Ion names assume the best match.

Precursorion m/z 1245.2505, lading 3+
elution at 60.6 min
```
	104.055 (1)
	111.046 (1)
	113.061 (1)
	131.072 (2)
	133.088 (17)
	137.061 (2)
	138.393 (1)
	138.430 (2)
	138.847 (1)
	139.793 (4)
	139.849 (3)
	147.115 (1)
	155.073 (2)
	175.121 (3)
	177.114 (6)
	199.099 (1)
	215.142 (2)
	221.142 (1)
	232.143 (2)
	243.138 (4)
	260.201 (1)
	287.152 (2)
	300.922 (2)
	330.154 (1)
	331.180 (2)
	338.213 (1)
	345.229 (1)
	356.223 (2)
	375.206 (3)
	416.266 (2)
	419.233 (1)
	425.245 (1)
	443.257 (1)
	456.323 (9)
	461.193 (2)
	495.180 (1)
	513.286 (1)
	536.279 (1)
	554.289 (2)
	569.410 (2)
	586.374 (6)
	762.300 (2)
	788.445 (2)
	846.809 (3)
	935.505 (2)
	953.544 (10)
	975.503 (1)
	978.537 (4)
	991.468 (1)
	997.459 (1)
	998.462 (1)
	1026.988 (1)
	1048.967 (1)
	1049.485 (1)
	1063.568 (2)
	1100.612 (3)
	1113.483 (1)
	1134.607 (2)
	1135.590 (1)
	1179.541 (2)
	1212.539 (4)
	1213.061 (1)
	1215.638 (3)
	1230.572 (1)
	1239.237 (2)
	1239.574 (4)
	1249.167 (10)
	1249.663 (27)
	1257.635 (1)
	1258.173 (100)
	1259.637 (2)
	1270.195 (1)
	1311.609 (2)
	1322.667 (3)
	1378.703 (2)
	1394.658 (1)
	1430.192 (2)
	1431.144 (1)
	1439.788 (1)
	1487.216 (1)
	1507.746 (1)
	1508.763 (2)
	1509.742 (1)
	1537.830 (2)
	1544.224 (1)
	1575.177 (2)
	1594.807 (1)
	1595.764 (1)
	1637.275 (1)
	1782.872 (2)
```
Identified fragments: y1 +R at 175.121; y2 +G at 232.143; y3 +L at 345.229; y4 +A at 416.266; y6 +GI at 586.374; y8 +SD at 788.445; y9 +F at 935.505; y10 +Q at 1063.568; y11 +A at 1134.607; y13 +GM at 1322.667; y14 +W at 1508.763; y18++ at 998.462; y19++ +G at 1026.988; y26++ at 1394.658; y27++ +A at 1430.192; y29++ +DI at 1544.224; y30++ +W at 1637.275; b3 +TPM at 330.154; b4 +M at 461.193; b6 +WD at 762.300; b10 at 1212.539; b11 +V at 1311.609; b18++ at 991.468; b19++ +D at 1048.967; b20++ +E at 1113.483; prec-H2O+++ at 1239.237; prec-NH3+++ at 1239.574; immonium M at 104.055
Putative IDs:
1. TPMMWDIAHEVGQNAGKDDEWGMAQFSDGIALGR (0.99)
Mods: none
Calculated mass: 3732.6759 Da
Precursor error: +14.4 ppm
Matched intensity: 17%
Bond coverage: 23 of 33
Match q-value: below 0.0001
Residues whose order the peaks leave open: T1-M3, H9-E10, G12-A15, K17-D18, G22-M23, S27-D28, G29-I30

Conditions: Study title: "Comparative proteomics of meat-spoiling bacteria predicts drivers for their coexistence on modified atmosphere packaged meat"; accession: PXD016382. Recorded for this sample: material: bacterial cells; medium: meat simulation medium; time: exponential growth phase. Peptides were produced with trypsin as the protease. Fragment spectra were generated by HCD and measured on Q Exactive HF-X.